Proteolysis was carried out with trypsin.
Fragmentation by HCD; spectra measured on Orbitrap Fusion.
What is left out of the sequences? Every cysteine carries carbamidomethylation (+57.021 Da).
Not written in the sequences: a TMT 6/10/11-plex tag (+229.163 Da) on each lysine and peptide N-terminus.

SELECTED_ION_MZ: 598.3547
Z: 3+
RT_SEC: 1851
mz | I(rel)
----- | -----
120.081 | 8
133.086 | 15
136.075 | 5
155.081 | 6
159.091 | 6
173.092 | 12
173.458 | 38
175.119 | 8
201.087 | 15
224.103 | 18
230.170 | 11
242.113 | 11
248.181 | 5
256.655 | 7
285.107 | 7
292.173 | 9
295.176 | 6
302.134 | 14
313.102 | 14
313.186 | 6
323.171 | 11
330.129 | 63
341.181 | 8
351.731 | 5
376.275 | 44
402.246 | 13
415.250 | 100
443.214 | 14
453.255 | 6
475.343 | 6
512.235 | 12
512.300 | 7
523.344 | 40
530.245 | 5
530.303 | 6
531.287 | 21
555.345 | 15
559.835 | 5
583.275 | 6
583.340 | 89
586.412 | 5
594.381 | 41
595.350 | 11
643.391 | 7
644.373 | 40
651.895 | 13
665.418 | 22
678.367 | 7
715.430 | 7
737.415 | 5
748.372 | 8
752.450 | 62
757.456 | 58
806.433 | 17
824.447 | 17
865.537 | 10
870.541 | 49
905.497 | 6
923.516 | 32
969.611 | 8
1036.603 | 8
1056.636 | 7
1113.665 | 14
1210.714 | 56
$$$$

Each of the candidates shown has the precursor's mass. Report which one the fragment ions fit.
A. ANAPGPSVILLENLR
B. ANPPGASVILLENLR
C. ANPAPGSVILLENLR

Option C: ANPAPGSVILLENLR. A count of matched b and y ions gives 15 for A, 14 for B and 17 for C.

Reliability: very strong
Interpreted peaks: 155.081 -> int(PG) | 175.119 -> y1 | 224.103 -> int(PGS-H2O) | 230.170 -> intact tag | 242.113 -> int(PGS) | 323.171 -> int(PAPG) | 341.181 -> int(PGSV) | 402.246 -> y3 | 415.250 -> b2 | 512.300 -> b3 | 531.287 -> y4 | 555.345 -> a4 | 583.340 -> b4 | 644.373 -> y5 | 737.415 -> b6 | 757.456 -> y6 | 806.433 -> b7-H2O | 824.447 -> b7 | 870.541 -> y7 | 905.497 -> b8-H2O | 923.516 -> b8 | 969.611 -> y8 | 1036.603 -> b9 | 1056.636 -> y9 | 1113.665 -> y10 | 1210.714 -> y11